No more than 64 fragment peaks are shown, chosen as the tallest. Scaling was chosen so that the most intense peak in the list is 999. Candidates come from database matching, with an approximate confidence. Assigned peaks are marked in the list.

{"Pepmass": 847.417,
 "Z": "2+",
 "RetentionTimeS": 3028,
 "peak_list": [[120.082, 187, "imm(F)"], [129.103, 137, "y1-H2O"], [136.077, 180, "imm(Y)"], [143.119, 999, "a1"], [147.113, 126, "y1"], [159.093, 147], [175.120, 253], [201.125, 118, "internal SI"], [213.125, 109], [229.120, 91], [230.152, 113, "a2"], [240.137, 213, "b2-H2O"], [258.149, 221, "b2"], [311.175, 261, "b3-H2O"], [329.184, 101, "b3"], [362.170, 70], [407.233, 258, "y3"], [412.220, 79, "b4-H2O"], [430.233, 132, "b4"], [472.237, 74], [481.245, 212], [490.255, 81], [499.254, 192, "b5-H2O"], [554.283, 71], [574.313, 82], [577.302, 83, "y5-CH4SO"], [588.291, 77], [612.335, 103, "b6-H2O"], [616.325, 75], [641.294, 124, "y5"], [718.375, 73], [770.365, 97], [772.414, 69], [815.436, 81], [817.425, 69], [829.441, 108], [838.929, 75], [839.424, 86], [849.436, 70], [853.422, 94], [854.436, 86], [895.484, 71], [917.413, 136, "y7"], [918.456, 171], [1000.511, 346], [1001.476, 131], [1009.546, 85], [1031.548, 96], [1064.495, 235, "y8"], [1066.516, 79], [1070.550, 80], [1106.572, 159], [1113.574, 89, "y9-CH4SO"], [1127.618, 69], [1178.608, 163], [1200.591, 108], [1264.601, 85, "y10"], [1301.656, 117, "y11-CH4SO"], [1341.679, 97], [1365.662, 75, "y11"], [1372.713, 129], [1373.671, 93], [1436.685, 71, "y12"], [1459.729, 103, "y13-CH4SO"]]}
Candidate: [Carbamidomethyl]-ISATSIFFESM[Oxidation]PYK
ID confidence: 0.70

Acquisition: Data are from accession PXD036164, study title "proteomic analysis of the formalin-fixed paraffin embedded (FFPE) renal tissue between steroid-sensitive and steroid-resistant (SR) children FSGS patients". The specimen is from Homo sapiens. Conditions of this sample: material: kidney biopsy, formalin-fixed paraffin-embedded; clinical group: focal segmental glomerulosclerosis (children). Cleavage enzyme: trypsin. Fragmentation was carried out by HCD, with Q Exactive HF as the instrument.